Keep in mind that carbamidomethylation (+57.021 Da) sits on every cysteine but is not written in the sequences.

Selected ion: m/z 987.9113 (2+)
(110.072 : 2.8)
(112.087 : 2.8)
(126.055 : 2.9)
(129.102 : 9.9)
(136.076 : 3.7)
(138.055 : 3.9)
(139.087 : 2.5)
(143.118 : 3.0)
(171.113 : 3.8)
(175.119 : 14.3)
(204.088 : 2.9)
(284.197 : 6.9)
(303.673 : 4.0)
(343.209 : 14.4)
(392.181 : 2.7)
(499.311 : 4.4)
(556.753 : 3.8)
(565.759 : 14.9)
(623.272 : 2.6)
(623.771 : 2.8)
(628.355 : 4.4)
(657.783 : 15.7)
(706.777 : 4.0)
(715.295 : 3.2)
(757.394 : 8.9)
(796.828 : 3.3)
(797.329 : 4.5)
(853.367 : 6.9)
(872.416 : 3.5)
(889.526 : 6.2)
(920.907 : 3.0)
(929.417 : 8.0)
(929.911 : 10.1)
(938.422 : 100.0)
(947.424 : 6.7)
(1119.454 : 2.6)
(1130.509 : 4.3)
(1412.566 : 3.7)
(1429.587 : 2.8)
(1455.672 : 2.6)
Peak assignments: none made
Sequence: unknown

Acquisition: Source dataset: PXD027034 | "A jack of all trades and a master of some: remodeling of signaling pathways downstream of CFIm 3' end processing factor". Source organism: Homo sapiens. Experimental condition: material: cultured cells (cell line). MS/MS acquired on Q Exactive HF.